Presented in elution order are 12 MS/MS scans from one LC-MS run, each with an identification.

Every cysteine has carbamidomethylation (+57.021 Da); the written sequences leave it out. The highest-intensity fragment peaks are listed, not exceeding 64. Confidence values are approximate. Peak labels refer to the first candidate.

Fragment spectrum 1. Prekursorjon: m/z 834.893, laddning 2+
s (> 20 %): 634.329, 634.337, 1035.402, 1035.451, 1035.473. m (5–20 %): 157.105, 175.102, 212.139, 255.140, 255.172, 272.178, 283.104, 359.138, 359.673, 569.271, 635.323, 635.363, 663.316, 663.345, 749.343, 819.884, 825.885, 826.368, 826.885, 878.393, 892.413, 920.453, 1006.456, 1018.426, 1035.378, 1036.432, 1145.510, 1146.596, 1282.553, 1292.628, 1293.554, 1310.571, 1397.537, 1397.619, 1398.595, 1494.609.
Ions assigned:
272.178	y2 +PR
634.329	y5 +FQS
749.343	y6 +D
878.393	y7 +E
1006.456	y8 +Q
663.316	b6
1035.451	b9 +QED
1310.571	b11 +FQ
1397.619	b12 +S
1494.609	b13 +P
157.105	y1-H2O
255.140	y2-NH3
1145.510	y9-NH3
1292.628	y10-NH3
1018.426	b9-NH3
1293.554	b11-NH3
635.323	a6
825.885	prec-H2O++
826.368	prec-NH3++
Putative peptide: SSGQFRQEDFQSPR - 99%
Mods: none; Theoretical neutral mass: 1667.7652 Da; Bond coverage: 7 of 13

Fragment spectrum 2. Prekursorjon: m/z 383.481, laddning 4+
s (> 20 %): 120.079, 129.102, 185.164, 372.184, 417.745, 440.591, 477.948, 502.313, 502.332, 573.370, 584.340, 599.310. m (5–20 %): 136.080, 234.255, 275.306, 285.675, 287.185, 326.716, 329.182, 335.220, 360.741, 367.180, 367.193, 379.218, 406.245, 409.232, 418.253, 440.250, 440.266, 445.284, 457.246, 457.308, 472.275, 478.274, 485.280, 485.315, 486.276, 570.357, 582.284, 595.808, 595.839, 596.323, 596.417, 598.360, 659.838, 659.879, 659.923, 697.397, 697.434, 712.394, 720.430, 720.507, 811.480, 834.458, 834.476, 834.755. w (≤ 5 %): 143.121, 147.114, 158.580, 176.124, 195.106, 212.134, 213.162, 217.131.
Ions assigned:
147.114	y1 +K
502.332	y4 +NIK
573.370	y5 +A
287.185	y5++
720.430	y6 +F
834.476	y7 +N
417.745	y7++
595.839	y11++
659.879	y12++ +K
440.250	y12+++
477.948	y13+++ +I
213.162	b2 +VI
584.340	b6
697.434	b7 +I
811.480	b8 +N
406.245	b8++
129.102	y1-H2O
485.315	y4-NH3
409.232	y7-NH3++
185.164	a2
379.218	prec-NH3++++
372.184	int(KGEG)
120.079	immonium F
418.253	y7++ isotope
Putative peptide: VIKGEGINFANIKK - 99%
Mods: none; Theoretical neutral mass: 1529.8930 Da; Bond coverage: 9 of 13

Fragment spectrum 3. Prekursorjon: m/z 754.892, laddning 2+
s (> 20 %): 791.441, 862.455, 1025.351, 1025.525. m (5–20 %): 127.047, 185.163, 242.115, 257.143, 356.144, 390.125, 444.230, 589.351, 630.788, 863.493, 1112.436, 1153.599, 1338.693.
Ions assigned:
589.351	y5
791.441	y7 +SD
862.455	y8 +A
1025.525	y9 +Y
1153.599	y10 +Q
1338.693	y12 +AN
Putative peptide: VAANQYASDTISLR - 90%
Mods: none; Theoretical neutral mass: 1507.7631 Da; Bond coverage: 6 of 13

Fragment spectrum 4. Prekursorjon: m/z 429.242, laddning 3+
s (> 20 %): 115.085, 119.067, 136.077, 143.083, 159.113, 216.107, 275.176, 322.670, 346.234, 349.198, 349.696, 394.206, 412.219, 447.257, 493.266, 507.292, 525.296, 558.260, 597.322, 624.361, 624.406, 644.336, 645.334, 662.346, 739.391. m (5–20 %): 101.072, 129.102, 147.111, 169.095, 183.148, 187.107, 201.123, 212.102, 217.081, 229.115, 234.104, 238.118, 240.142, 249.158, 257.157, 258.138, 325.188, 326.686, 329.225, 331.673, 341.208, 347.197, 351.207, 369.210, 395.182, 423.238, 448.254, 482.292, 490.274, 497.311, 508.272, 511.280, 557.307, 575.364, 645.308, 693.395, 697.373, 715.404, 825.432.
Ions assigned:
147.111	y1 +K
275.176	y2 +Q
447.257	y4 +TA
662.346	y6 +SQ
331.673	y6++
212.102	b2 +NP
325.188	b3 +L
412.219	b4 +S
525.296	b5 +L
624.361	b6 +V
129.102	y1-H2O
257.157	y2-H2O
258.138	y2-NH3
557.307	y5-H2O
644.336	y6-H2O
645.308	y6-NH3
322.670	y6-H2O++
394.206	b4-H2O
395.182	b4-NH3
507.292	b5-H2O
508.272	b5-NH3
693.395	b7-H2O
497.311	a5
423.238	prec-H2O+++
159.113	int(VS-CO)
169.095	int(VS-H2O)
187.107	int(VS)
201.123	int(LS)
101.072	immonium Q
448.254	y4 isotope
Putative peptide: NPLSLVSQTAQK - 99%
Mods: none; Theoretical neutral mass: 1284.7038 Da; Bond coverage: 8 of 11

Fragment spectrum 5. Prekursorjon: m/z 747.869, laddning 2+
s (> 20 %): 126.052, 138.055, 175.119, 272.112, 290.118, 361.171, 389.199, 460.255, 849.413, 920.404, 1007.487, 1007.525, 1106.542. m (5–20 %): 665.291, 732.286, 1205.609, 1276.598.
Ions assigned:
665.291	y5
849.413	y7 +LA
1007.487	y9 +SA
1106.542	y10 +V
1205.609	y11 +V
290.118	b3 +MSA
389.199	b4 +V
272.112	b3-H2O
Putative peptide: MSAVVSALATCQEK - 90%
Mods: only the fixed ones; Theoretical neutral mass: 1493.7218 Da; Bond coverage: 5 of 13

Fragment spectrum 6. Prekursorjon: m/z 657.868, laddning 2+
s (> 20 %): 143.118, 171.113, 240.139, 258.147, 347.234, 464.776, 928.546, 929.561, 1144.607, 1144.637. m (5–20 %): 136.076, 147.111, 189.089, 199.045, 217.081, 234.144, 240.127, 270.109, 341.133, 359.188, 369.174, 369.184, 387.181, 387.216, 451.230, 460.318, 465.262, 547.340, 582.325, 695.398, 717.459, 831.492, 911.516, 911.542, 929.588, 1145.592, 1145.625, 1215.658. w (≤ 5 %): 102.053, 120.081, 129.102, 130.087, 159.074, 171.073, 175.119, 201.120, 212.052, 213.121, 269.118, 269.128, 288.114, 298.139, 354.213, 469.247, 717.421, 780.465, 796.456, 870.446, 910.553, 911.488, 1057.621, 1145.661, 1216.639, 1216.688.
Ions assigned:
147.111	y1 +K
234.144	y2 +S
347.234	y3 +L
460.318	y4 +I
547.340	y5 +S
717.459	y7 +GL
831.492	y8 +N
928.546	y9 +P
464.776	y9++
1057.621	y10 +E
1144.607	y11 +S
1215.658	y12 +A
171.113	b2 +VA
258.147	b3 +S
387.181	b4 +E
129.102	y1-H2O
130.087	y1-NH3
910.553	y9-H2O
911.516	y9-NH3
240.139	b3-H2O
369.174	b4-H2O
143.118	a2
359.188	a4
159.074	int(AS)
189.089	int(SE-CO)
201.120	int(LS)
217.081	int(SE)
269.128	int(PNG)
270.109	int(ASE-H2O)
288.114	int(ASE)
469.247	int(PNGLS)
582.325	int(PNGLSI)
102.053	immonium E
929.561	y9 isotope
1145.592	y11 isotope
1145.625	y11 isotope
Putative peptide: VASEPNGLSILSK - 85% / VASEPNGISILSK - 10%
Mods: none; Theoretical neutral mass: 1313.7191 Da; Bond coverage: 11 of 12

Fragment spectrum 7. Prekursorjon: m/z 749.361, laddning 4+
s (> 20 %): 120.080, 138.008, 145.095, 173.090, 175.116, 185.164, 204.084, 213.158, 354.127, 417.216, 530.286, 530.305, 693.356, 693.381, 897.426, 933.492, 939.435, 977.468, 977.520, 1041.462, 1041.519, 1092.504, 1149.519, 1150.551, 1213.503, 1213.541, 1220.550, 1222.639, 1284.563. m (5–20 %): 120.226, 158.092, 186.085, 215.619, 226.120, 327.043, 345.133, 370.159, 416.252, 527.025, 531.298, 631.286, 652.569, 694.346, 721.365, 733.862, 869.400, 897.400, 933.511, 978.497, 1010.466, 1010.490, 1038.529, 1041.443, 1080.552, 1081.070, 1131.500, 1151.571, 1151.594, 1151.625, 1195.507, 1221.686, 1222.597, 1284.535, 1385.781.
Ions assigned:
175.116	y1 +R
416.252	y3 +QI
530.305	y4 +N
693.356	y5 +Y
897.426	y7 +M[Oxidation]G
1041.462	y9 +GS
1213.541	y11 +GD
1284.563	y12 +A
213.158	b2 +LV
933.492	b9
1080.552	b10 +F
1151.594	b11 +A
1222.639	b12 +A
977.468	b21++
1151.571	b25++
158.092	y1-NH3
1092.504	y10-CH4SO
1149.519	y11-CH4SO
1195.507	y11-H2O
1220.550	y12-CH4SO
185.164	a2
145.095	int(AT-CO)
173.090	int(AT)
186.085	int(NA)
120.080	immonium F
Putative peptide: LVNANNHGLFAATSGAATAGDGSM[Oxidation]GYNQIR - 90%
Mods: oxidation on M24; Theoretical neutral mass: 2993.4050 Da; Bond coverage: 13 of 29

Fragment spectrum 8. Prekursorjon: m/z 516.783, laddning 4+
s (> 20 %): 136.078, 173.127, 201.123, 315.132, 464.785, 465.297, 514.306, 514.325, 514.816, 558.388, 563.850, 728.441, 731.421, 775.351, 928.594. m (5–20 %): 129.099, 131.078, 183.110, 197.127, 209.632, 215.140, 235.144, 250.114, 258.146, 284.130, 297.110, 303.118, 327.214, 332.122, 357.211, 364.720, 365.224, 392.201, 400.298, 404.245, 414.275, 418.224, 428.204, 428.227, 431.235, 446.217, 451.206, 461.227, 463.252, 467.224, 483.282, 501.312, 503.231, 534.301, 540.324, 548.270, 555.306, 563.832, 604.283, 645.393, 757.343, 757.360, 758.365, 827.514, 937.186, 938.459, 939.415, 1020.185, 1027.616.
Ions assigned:
501.312	y4
728.441	y7 +GLG
364.720	y7++
827.514	y8 +V
414.275	y8++
928.594	y9 +T
464.785	y9++
1027.616	y10 +V
514.325	y10++
563.850	y11++ +V
645.393	y12++ +Y
446.217	b5
503.231	b6 +G
604.283	b7 +T
775.351	b9 +GN
938.459	b10 +Y
540.324	y5-H2O
327.214	y6-H2O++
315.132	b4-H2O
428.204	b5-H2O
757.343	b9-H2O
418.224	a5
173.127	int(VT-CO)
183.110	int(VT-H2O)
197.127	int(TI-H2O)
201.123	int(VT)
215.140	int(TI)
258.146	int(TVG)
357.211	int(VTVG)
463.252	int(YVVT)
136.078	immonium Y
Putative peptide: SGSTIGTGNYVVTVGLGTPKR - 99%
Mods: none; Theoretical neutral mass: 2063.1011 Da; Bond coverage: 10 of 20

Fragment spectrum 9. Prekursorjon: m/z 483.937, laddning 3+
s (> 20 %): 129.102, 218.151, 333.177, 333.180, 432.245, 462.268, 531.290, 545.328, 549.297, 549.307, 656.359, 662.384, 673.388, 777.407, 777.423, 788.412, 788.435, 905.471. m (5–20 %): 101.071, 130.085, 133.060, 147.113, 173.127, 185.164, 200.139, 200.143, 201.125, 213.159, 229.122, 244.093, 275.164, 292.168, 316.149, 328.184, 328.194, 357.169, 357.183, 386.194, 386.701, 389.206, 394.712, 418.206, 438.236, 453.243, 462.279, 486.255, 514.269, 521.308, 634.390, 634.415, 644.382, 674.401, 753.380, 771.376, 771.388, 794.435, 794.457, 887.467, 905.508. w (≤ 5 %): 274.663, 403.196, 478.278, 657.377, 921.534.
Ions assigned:
147.113	y1 +K
218.151	y2 +A
333.177	y3 +D
432.245	y4 +V
545.328	y5 +L
673.388	y6 +Q
788.412	y7 +D
394.712	y7++
292.168	b2 +KY
462.268	b4 +GL
549.307	b5 +S
662.384	b6 +I
777.407	b7 +D
389.206	b7++
905.471	b8 +Q
453.243	b8++
129.102	y1-H2O
130.085	y1-NH3
200.139	y2-H2O
201.125	y2-NH3
316.149	y3-NH3
656.359	y6-NH3
328.194	y6-H2O++
771.388	y7-NH3
386.194	y7-NH3++
486.255	y9-NH3++
531.290	b5-H2O
644.382	b6-H2O
887.467	b8-H2O
521.308	a5
634.390	a6
185.164	int(LV-CO)
213.159	int(LV)
229.122	int(ID)
244.093	int(DQ)
328.184	int(LVD)
357.183	int(IDQ)
101.071	immonium Q
386.701	y7-NH3++ isotope
674.401	y6 isotope
Putative peptide: KYGLSIDQLVDAK - 99%
Mods: none; Theoretical neutral mass: 1448.7875 Da; Bond coverage: 10 of 12

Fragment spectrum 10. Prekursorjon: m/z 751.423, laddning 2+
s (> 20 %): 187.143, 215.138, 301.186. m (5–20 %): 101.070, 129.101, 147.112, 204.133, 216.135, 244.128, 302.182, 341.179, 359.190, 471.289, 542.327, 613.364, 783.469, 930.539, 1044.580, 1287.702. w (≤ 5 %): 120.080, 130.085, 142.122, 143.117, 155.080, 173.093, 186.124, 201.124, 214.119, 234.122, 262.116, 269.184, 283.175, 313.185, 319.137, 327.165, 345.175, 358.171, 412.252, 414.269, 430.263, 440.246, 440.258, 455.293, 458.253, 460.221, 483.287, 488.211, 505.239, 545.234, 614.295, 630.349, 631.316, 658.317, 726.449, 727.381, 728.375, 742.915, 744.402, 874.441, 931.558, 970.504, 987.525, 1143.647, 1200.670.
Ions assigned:
147.112	y1 +K
204.133	y2 +G
301.186	y3 +P
414.269	y4 +L
471.289	y5 +G
542.327	y6 +A
613.364	y7 +A
726.449	y8 +L
783.469	y9 +G
930.539	y10 +F
1044.580	y11 +N
1143.647	y12 +V
1200.670	y13 +G
1287.702	y14 +S
215.138	b2 +TI
359.190	b4 +SG
129.101	y1-H2O
130.085	y1-NH3
186.124	y2-H2O
283.175	y3-H2O
341.179	b4-H2O
440.246	b5-H2O
187.143	a2
155.080	int(PG)
201.124	int(IS)
214.119	int(VN)
234.122	int(NF-CO)
244.128	int(SGV)
262.116	int(NF)
313.185	int(GLAA)
319.137	int(NFG)
358.171	int(SGVN)
120.080	immonium F
Putative peptide: TISGVNFGLAAGLPGK - 99%
Mods: none; Theoretical neutral mass: 1500.8300 Da; Bond coverage: 14 of 15

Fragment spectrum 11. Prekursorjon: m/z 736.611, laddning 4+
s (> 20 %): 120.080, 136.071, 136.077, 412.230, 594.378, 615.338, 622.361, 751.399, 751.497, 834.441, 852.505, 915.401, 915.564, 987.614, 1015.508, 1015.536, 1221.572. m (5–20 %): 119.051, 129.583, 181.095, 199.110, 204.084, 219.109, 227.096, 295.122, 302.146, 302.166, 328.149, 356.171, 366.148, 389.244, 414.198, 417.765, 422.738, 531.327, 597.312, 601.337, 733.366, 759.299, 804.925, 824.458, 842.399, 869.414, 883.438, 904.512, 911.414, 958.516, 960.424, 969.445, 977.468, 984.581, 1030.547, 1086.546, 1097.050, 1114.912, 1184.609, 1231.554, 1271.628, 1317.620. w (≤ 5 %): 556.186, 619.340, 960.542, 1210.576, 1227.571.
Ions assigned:
389.244	y3 +LEK
615.338	y5 +PE
422.738	y7++ +KT
958.516	y8 +N
1317.620	y11 +DED
915.401	y15++
1097.050	y18++ +TYV
412.230	b4
622.361	b6 +PI
751.399	b7 +E
1015.508	b9 +TY
597.312	y5-H2O
1184.609	y10-H2O
834.441	b8-H2O
804.925	b14-H2O++
594.378	a6
181.095	int(PT-H2O)
199.110	int(PT)
219.109	int(FA)
328.149	int(TPE)
366.148	int(FAM[Oxidation])
120.080	immonium F
136.077	immonium Y
Putative peptide: RPTGPIETYVFAM[Oxidation]FDEDNKTPELEK - 90%
Mods: oxidation on M13; Theoretical neutral mass: 2942.4008 Da; Bond coverage: 10 of 24

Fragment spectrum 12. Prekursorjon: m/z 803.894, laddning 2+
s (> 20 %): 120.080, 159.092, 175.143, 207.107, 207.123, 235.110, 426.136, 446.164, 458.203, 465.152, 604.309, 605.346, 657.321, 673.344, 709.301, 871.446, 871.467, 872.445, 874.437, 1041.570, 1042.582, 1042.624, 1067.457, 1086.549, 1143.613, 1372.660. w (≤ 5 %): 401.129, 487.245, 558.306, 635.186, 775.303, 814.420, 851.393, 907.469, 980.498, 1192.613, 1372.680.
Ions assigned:
604.309	y5
814.420	y7 +PI
871.467	y8 +G
1041.570	y10 +GL
1372.680	y13 +DDT
235.110	b2 +SF
465.152	b4 +DD
775.303	b8-H2O
207.107	a2
458.203	int(PSSW)
120.080	immonium F
159.092	immonium W
1042.582	y10 isotope
Putative peptide: SFDDTGLGPIPSSWK - 90%
Mods: none; Theoretical neutral mass: 1605.7675 Da; Bond coverage: 6 of 14

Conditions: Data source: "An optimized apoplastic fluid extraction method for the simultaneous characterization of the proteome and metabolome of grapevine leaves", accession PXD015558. Sample: Vitis vinifera. Experimental condition: material: leaf apoplastic fluid; extract: apoplastic proteins, methanol/ammonium acetate precipitated, in-gel trypsin digest. Proteolysis: trypsin. The data come from TripleTOF 6600.